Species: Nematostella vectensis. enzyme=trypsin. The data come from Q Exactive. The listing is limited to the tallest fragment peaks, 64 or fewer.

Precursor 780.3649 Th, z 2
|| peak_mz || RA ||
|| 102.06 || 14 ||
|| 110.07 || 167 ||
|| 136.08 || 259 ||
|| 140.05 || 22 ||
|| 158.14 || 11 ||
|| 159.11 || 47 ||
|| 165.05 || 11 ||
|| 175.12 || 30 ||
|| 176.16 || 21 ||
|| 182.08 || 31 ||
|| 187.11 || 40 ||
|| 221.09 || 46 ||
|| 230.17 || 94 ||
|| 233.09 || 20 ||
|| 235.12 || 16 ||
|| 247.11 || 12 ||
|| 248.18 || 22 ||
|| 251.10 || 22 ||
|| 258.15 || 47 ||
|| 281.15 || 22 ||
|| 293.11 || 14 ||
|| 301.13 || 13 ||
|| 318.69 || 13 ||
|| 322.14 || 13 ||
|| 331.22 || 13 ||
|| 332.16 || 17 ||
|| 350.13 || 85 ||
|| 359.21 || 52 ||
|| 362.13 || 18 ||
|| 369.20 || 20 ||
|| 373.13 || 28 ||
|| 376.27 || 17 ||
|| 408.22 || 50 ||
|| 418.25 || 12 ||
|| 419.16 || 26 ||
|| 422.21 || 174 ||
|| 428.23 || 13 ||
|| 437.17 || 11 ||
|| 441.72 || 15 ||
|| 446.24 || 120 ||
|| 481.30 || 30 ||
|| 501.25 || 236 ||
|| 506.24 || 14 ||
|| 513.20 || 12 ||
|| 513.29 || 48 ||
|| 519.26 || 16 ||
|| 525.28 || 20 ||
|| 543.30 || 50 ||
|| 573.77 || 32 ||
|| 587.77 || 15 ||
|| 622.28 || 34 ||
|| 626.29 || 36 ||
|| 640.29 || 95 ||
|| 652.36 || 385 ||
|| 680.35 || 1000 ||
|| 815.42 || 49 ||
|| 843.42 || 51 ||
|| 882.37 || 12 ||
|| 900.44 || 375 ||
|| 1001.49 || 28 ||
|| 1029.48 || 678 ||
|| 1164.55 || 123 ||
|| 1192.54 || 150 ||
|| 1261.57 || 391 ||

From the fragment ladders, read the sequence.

From precursor m/z 780.3649 and charge 2+, the neutral mass comes to 1558.715 Da.

b ladder (N-terminus first), start = proton (1.007):
b1 359.21: +358.20 = E with the terminal +229.16
b2 446.24: +87.03 = S
b3 543.30: +97.06 = P
b4 680.35: +137.05 = H
b5 843.42: +163.07 = Y
b6 900.44: +57.02 = G
b7 1029.48: +129.04 = E
b8 1192.54: +163.06 = Y
MH+ - H2O - last b ion: 349.17 = a gap (residues unknown)

Together the steps give (+229.16)-ESPHYGEY(349.17 Da), with each open stretch written as its mass.

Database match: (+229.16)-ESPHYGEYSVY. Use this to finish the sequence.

Gap 349.17 -> SVY (349.164)
Peptide mass: 1558.714 Da (calculated).

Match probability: 0.99
What each peak is:
102.06 → Imm-E
110.07 → Imm-H
136.08 → Imm-Y
159.11 → int. SV-28
182.08 → y1
187.11 → int. SV
221.09 → int. YG
230.17 → intact tag
233.09 → int. YS-18
235.12 → int. PH
251.10 → int. YS
281.15 → y2
293.11 → int. EY
301.13 → int. HY
331.22 → a1
350.13 → int. YGE
359.21 → b1
418.25 → a2
422.21 → b5^2
428.23 → b2-18
437.17 → int. GEYS
441.72 → b6-18^2
446.24 → b2
506.24 → b7-18^2
513.20 → int. YGEY
525.28 → b3-18
543.30 → b3
587.77 → b8-18^2
640.29 → b9^2
652.36 → a4
680.35 → b4
815.42 → a5
843.42 → b5
900.44 → b6
1001.49 → a7
1029.48 → b7
1164.55 → a8
1192.54 → b8
1261.57 → b9-18